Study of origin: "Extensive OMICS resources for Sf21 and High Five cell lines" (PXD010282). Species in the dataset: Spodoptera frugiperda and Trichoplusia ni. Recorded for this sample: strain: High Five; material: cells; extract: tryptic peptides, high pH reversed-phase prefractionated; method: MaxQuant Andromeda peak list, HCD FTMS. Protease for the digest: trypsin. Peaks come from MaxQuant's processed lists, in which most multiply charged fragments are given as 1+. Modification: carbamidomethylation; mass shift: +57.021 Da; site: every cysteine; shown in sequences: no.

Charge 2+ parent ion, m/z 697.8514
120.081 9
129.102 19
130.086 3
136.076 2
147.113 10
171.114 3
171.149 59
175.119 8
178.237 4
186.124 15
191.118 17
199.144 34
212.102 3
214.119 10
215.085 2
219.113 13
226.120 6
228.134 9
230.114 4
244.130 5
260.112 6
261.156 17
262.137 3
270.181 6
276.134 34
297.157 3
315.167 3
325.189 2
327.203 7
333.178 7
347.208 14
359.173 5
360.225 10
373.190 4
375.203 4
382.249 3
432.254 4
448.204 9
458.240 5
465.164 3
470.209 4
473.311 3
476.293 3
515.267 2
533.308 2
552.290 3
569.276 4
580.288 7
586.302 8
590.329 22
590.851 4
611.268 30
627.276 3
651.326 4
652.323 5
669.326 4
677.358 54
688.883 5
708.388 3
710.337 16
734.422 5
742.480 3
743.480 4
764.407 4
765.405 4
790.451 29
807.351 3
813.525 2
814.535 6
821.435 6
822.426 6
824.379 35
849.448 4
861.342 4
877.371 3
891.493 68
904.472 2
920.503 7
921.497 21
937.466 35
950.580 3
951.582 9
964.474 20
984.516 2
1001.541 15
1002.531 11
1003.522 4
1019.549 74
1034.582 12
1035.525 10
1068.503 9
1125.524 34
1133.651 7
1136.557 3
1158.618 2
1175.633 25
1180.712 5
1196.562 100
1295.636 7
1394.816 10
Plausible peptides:
  VVAGMLNVYDADK - confident
Elemental formula: C61H99N15O20S | Explained intensity: 39% | Cleavages seen: 12 of 12 | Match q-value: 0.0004 | Measured neutral mass: 1393.688 Da | Residues whose order the peaks leave open: none
Peak identities:
147.113  y1
262.137  y2
333.178  y3
448.204  y4
611.268  y5
710.337  y6
824.379  y7
937.466  y8
1068.503  y9
1125.524  y10
1196.562  y11
1295.636  y12
199.144  b2
270.181  b3
327.203  b4
458.240  b5
129.102  y1-H2O
130.086  y1-NH3
244.130  y2-H2O
315.167  y3-H2O
807.351  y7-NH3
171.149  a2
228.134  internal-VAG
359.173  internal-MLN
373.190  internal-AGML
465.164  internal-YDAD
136.076  imm Y